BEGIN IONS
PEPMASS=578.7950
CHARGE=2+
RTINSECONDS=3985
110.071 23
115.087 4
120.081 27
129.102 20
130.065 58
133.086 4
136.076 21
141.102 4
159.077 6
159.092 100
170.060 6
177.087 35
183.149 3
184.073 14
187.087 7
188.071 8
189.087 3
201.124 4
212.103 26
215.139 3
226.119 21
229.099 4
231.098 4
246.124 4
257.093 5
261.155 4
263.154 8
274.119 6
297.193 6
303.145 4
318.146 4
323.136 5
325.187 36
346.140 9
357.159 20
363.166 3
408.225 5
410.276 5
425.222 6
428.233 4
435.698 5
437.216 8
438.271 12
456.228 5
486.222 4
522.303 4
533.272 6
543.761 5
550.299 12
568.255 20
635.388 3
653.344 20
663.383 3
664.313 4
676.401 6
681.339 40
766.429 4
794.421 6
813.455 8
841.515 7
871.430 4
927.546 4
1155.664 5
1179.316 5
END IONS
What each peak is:
177.087 y2
363.166 y3
229.099 b2
357.159 b3
568.255 b5
681.339 b6
794.421 b7
159.077 y2-18
664.313 b6-17
653.344 a6
766.429 a7
325.187 int PNI
437.216 int PQPN
438.271 int PNII
550.299 int PQPNI
663.383 int PQPNII
159.092 imm. W
Proposed peptide: MPQPNIIWSA, probability 0.99
PTMs: none; Molecular formula: C53H81N13O14S; Calculated monoisotopic mass: 1155.5747 Da; Error: +0.7 ppm; Cleavages seen: 6 of 9; From protein: Platelet-derived growth factor receptor beta (PDGFRB, P09619); Location: 441-450; Precursor neutral mass: 1155.575 Da; Order not shown by the fragments: M1-P2, P4-N5, S9-A10

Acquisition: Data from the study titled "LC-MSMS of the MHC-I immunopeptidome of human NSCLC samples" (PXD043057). Organism(s): Homo sapiens. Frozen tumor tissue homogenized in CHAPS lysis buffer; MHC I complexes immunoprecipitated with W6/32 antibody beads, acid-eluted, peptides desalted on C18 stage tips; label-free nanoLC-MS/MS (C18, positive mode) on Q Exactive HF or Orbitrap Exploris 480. Sample conditions: material: lung tumor tissue; clinical group: non-small cell lung carcinoma; extract: MHC class I immunoprecipitation (W6/32), eluted peptides. Enzyme: none (no digestion step).